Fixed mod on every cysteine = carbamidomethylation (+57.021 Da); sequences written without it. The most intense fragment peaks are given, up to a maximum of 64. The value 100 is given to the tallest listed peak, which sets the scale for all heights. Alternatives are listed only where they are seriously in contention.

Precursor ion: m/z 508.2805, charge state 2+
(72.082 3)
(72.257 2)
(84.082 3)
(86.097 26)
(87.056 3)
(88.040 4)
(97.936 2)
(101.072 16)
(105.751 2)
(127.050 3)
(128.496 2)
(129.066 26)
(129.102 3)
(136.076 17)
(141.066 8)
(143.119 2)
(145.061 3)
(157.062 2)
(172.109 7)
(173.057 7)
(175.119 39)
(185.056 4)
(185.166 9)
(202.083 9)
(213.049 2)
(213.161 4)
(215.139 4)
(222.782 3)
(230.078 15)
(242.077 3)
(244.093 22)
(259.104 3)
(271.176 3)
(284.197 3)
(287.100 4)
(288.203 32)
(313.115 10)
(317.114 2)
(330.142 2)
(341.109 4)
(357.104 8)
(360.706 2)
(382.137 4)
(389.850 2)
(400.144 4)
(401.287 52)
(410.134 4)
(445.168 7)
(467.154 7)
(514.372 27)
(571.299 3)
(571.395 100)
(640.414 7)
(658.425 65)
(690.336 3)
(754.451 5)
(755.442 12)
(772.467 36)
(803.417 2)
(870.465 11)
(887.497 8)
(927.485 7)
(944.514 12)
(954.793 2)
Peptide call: AGDNSGLLIR
Certainty: 99%
PTMs: none
Chemical formula: C42H74N14O15
Calculated mass: 1014.5458 Da
Intensity explained: 81%
Neutral mass: 1014.546 Da
Stretches of unproven order: none
Labelled peaks: 86.097 immonium L/I, 87.056 immonium N, 88.040 immonium D, 101.072 a2, 127.050 int. SG-H2O, 129.066 b2, 145.061 int. SG, 173.057 int. GD, 175.119 y1, 202.083 int. NS, 230.078 int. DN, 244.093 b3, 259.104 int. NSG, 271.176 y2-NH3, 284.197 int. GLL, 287.100 int. GDN, 288.203 y2, 341.109 b4-NH3, 401.287 y3, 445.168 b5, 514.372 y4, 571.395 y5, 640.414 y6-H2O, 658.425 y6, 754.451 y7-H2O, 755.442 y7-NH3, 772.467 y7, 870.465 y8-NH3, 887.497 y8, 927.485 y9-NH3, 944.514 y9

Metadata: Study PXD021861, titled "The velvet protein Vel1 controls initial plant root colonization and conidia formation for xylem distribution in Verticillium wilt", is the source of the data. Source species: Verticillium dahliae JR2. Recorded for this sample: strain: JR2; material: mycelium; medium: potato dextrose medium; time: 72 h growth; extract: GFP-Trap affinity pull-down. Cleaved with trypsin. Note that the instrument was Q Exactive HF. Charge deconvolution was applied to those fragments whose charge was readable.